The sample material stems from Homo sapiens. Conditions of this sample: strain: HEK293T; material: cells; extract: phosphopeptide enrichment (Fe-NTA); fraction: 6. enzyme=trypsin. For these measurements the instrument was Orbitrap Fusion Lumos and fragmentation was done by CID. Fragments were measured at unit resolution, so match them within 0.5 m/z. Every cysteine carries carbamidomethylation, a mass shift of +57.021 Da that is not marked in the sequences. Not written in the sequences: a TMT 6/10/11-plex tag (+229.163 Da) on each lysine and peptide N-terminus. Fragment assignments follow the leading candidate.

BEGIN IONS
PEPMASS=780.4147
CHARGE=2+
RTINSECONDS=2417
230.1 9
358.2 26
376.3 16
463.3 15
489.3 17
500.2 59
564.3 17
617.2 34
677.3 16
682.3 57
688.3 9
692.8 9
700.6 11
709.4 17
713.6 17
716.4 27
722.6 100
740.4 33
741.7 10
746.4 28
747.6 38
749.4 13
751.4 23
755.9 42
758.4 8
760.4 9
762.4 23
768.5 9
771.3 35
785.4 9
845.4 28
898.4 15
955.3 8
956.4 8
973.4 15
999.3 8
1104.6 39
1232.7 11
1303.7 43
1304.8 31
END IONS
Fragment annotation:
358.2: b1
376.3: y1
463.3: y2
489.3: b2
564.3: y3
617.2: b3
677.3: y4
688.3: a4
716.4: b4
746.4: y5-H3PO4
771.3: prec-H2O^2
785.4: b5-H3PO4
845.4: y6-H3PO4
898.4: b6-H3PO4
973.4: y7-H3PO4
1104.6: y8-H3PO4
Interpretation: QMQVS[+79.9663]LTSK [near certain]
Calculated mass: 1558.8196 Da
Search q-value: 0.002
From protein: Proteinase-activated receptor 2 (F2RL1, P55085)
Organism: Homo sapiens